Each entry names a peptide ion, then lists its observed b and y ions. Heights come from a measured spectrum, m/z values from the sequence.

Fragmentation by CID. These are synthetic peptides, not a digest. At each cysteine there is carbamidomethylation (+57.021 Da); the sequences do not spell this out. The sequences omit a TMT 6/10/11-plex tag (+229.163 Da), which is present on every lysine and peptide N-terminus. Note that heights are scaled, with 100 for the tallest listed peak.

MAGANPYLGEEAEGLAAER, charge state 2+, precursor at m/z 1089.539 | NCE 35
361.211 Th / 22 b(1); 375.199 Th / 4 y(3); 432.248 Th / 18 b(2)
446.236 Th / 4 y(4); 473.235 Th / 3 y(9) 2+; 489.269 Th / 22 b(3)
559.320 Th / 4 y(5); 560.306 Th / 33 b(4); 616.341 Th / 43 y(6)
674.349 Th / 100 b(5); 745.384 Th / 8 y(7); 771.402 Th / 11 b(6)
809.889 Th / 1 y(15) 2+; 816.421 Th / 41 y(8); 909.437 Th / 2 y(18) 2+
934.465 Th / 31 b(7); 945.464 Th / 27 y(9); 1047.549 Th / 44 b(8)
1074.506 Th / 8 y(10); 1104.571 Th / 6 b(9); 1131.528 Th / 75 y(11)
1233.614 Th / 18 b(10); 1244.612 Th / 31 y(12); 1362.656 Th / 24 b(11)
1407.675 Th / 10 y(13); 1433.693 Th / 5 b(12); 1504.728 Th / 100 y(14)
1562.736 Th / 20 b(13); 1618.771 Th / 28 y(15); 1619.757 Th / 15 b(14)
1689.808 Th / 6 y(16); 1732.841 Th / 6 b(15); 1746.829 Th / 18 y(17)
1803.878 Th / 5 b(16); 1817.866 Th / 25 y(18); 1874.916 Th / 2 b(17)

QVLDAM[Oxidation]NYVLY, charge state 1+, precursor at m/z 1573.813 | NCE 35
457.297 Th / 3 b(2); 570.381 Th / 8 b(3); 685.408 Th / 49 b(4)
756.445 Th / 18 b(5); 903.481 Th / 9 b(6); 1017.524 Th / 13 b(7)
1117.523 Th / 2 y(9); 1180.587 Th / 46 b(8); 1216.592 Th / 3 y(10)
1279.655 Th / 88 b(9); 1392.740 Th / 100 b(10)

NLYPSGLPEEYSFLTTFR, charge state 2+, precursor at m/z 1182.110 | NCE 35
344.213 Th / 8 b(1); 457.297 Th / 27 b(2); 524.283 Th / 2 y(4)
620.361 Th / 53 b(3); 637.367 Th / 2 y(5); 717.413 Th / 1 b(4)
784.435 Th / 2 y(6); 804.445 Th / 4 b(5); 861.467 Th / 9 b(6)
871.467 Th / 3 y(7); 872.433 Th / 2 y(15) 2+; 953.965 Th / 1 y(16) 2+
974.551 Th / 24 b(7); 1034.531 Th / 10 y(8); 1163.573 Th / 8 y(9)
1200.646 Th / 4 b(9); 1292.616 Th / 1 y(10); 1329.689 Th / 5 b(10)
1389.668 Th / 45 y(11); 1492.752 Th / 3 b(11); 1502.753 Th / 5 y(12)
1559.774 Th / 7 y(13); 1579.784 Th / 1 b(12); 1646.806 Th / 4 y(14)
1726.853 Th / 6 b(13); 1743.859 Th / 100 y(15); 1839.937 Th / 2 b(14)
1906.922 Th / 14 y(16); 1940.984 Th / 1 b(15)

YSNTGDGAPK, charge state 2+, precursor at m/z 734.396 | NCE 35
376.276 Th / 13 y(1); 393.234 Th / 8 b(1); 473.328 Th / 62 y(2)
480.266 Th / 6 b(2); 538.283 Th / 1 y(9) 2+; 544.366 Th / 4 y(3)
594.308 Th / 6 b(3); 601.387 Th / 85 y(4); 695.356 Th / 17 b(4)
716.414 Th / 69 y(5); 752.378 Th / 7 b(5); 773.435 Th / 8 y(6)
867.405 Th / 100 b(6); 874.483 Th / 4 y(7); 924.426 Th / 6 b(7)
988.526 Th / 4 y(8); 995.463 Th / 34 b(8); 1075.558 Th / 10 y(9)
1092.516 Th / 3 b(9)

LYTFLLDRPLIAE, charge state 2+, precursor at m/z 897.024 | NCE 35
343.254 Th / 19 b(1); 506.318 Th / 20 b(2); 542.318 Th / 5 y(5)
593.845 Th / 1 y(10) 2+; 607.365 Th / 16 b(3); 626.369 Th / 25 b(8) 2+
644.369 Th / 3 y(11) 2+; 674.895 Th / 2 b(9) 2+; 698.420 Th / 100 y(6)
731.437 Th / 22 b(10) 2+; 754.434 Th / 31 b(4); 787.979 Th / 48 b(11) 2+
813.446 Th / 21 y(7); 823.498 Th / 57 b(12) 2+; 867.518 Th / 45 b(5)
926.531 Th / 20 y(8); 980.602 Th / 20 b(6); 1039.615 Th / 26 y(9)
1095.629 Th / 88 b(7); 1186.683 Th / 24 y(10); 1251.730 Th / 10 b(8)
1287.731 Th / 35 y(11); 1450.794 Th / 51 y(12); 1461.867 Th / 2 b(10)
1574.951 Th / 1 b(11)

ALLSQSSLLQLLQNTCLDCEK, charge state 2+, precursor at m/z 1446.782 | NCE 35
414.291 Th / 8 b(2); 505.318 Th / 4 y(2); 527.375 Th / 23 b(3)
614.407 Th / 16 b(4); 665.349 Th / 72 y(3); 742.466 Th / 26 b(5)
755.366 Th / 1 y(10) 2+; 780.376 Th / 25 y(4); 811.908 Th / 8 y(11) 2+
829.498 Th / 28 b(6); 875.937 Th / 2 y(12) 2+; 893.460 Th / 13 y(5)
916.530 Th / 38 b(7); 989.021 Th / 1 y(14) 2+; 1029.614 Th / 61 b(8)
1032.537 Th / 3 y(15) 2+; 1053.491 Th / 31 y(6); 1076.053 Th / 2 y(16) 2+
1140.082 Th / 2 y(17) 2+; 1142.698 Th / 87 b(9); 1154.538 Th / 38 y(7)
1183.598 Th / 1 y(18) 2+; 1240.140 Th / 2 y(19) 2+; 1268.581 Th / 60 y(8)
1270.757 Th / 100 b(10); 1296.682 Th / 2 y(20) 2+; 1383.841 Th / 70 b(11)
1396.640 Th / 39 y(9); 1496.925 Th / 40 b(12); 1509.724 Th / 60 y(10)
1622.808 Th / 48 y(11); 1624.984 Th / 43 b(13); 1739.026 Th / 11 b(14)
1750.867 Th / 28 y(12); 1840.074 Th / 5 b(15); 1863.951 Th / 25 y(13)
1977.035 Th / 7 y(14); 2000.105 Th / 1 b(16)

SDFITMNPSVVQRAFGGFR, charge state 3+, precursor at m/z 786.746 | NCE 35
317.202 Th / 4 b(1); 322.187 Th / 2 y(2); 327.672 Th / 1 y(6) 2+
379.209 Th / 1 y(3); 405.722 Th / 1 y(7) 2+; 432.229 Th / 29 b(2)
436.230 Th / 4 y(4); 519.286 Th / 3 y(9) 2+; 579.298 Th / 19 b(3)
583.299 Th / 6 y(5); 654.336 Th / 19 y(6); 660.862 Th / 19 y(12) 2+
692.382 Th / 26 b(4); 717.884 Th / 9 y(13) 2+; 793.429 Th / 16 b(5)
810.437 Th / 4 y(7); 833.928 Th / 18 y(15) 2+; 852.951 Th / 9 b(13) 2+
888.469 Th / 4 b(14) 2+; 890.470 Th / 16 y(16) 2+; 924.470 Th / 11 b(6)
938.495 Th / 2 y(8); 962.003 Th / 7 b(15) 2+; 964.004 Th / 100 y(17) 2+
990.514 Th / 11 b(16) 2+; 1019.025 Th / 12 b(17) 2+; 1021.517 Th / 23 y(18) 2+
1037.564 Th / 5 y(9); 1038.513 Th / 24 b(7); 1092.559 Th / 26 b(18) 2+
1222.598 Th / 3 b(9); 1223.664 Th / 1 y(11); 1320.717 Th / 2 y(12)
1321.666 Th / 3 b(10); 1420.734 Th / 2 b(11); 1548.793 Th / 1 b(12)

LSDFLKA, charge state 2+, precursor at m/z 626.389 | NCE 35
343.254 Th / 16 b(1); 430.286 Th / 7 b(2); 447.313 Th / 17 y(2)
545.313 Th / 100 b(3); 560.397 Th / 10 y(3); 581.865 Th / 57 b(6) 2+
692.382 Th / 10 b(4); 707.465 Th / 89 y(4); 805.466 Th / 13 b(5)
822.492 Th / 12 y(5); 909.524 Th / 37 y(6)